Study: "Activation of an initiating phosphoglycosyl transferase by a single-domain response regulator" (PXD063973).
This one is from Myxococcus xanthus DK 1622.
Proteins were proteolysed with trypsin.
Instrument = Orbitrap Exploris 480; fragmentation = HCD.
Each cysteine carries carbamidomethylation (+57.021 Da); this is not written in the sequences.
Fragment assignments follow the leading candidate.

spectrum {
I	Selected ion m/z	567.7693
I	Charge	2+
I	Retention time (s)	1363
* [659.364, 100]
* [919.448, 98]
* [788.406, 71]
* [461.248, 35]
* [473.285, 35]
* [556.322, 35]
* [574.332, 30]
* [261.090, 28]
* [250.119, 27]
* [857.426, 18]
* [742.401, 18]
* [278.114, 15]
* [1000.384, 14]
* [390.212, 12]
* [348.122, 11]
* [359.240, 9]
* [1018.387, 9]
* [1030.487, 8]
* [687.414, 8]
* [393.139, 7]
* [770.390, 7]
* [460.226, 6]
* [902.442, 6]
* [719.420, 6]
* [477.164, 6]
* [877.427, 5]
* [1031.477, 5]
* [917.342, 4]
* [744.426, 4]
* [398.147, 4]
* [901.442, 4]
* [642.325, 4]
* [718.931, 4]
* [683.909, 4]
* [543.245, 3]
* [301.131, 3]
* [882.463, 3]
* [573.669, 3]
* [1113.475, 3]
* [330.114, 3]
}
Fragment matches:
m/z 556.322: y5
m/z 742.401: y6 +W
m/z 857.426: y7 +D
m/z 278.114: b2 +NY
m/z 393.139: b3 +D
m/z 261.090: b2-NH3
m/z 250.119: a2
Peptide matches:
1. NYDWPGNIR	strong
Chemical formula: C51H71N15O15
Monoisotopic mass: 1133.5254 Da
Share of listed intensity explained: 22%
Bond coverage: 3 of 8
Protein: Sigma-54 dependent DNA-binding reponse regulator Nla6 (nla6, Q1D552)
Location: 353-361
Taxon: Myxococcus xanthus
Neutral mass: 1133.524 Da